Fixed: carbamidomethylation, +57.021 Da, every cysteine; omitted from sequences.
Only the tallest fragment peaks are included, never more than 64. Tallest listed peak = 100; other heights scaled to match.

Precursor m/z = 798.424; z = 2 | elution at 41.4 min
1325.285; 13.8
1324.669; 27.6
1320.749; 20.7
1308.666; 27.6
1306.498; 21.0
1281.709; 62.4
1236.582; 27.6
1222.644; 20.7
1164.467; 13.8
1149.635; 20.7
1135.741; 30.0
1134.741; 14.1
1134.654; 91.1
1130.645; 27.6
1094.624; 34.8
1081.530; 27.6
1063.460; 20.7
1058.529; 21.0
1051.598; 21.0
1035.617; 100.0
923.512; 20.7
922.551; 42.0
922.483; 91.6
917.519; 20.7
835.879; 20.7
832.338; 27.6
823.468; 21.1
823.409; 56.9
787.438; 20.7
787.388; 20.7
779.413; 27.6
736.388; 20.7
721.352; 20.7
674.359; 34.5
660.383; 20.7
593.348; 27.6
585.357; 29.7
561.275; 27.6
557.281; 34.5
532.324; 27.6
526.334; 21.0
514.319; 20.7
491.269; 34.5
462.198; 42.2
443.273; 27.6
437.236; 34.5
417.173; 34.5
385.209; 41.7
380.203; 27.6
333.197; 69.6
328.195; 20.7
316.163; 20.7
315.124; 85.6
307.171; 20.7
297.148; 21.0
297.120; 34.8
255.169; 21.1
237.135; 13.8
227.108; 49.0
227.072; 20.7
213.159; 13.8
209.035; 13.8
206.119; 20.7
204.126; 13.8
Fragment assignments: 333.197 y3 +TGR, 593.348 y5 +FI, 823.409 y7 +TE, 922.483 y8 +V, 1035.617 y9 +L, 1134.654 y10 +V, 1281.709 y11 +F, 315.124 b3 +DAQ, 462.198 b4 +F, 561.275 b5 +V, 674.359 b6 +L, 316.163 y3-NH3, 297.120 b3-H2O
Sequence: DAQFVLVTEFITGR
Match confidence: 0.99
Competing matches: nothing close
Intensity explained: 38% | Bonds covered: 7 of 13 | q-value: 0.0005 | From protein: Six-bladed beta-propeller, TolB-like protein (COLO4_07340, A0A1R3KK05) | Residues: 211-224 | Protein's organism: Corchorus olitorius

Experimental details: The material is from Corchorus olitorius. Digest: trypsin. Spectrometer: TripleTOF 6600.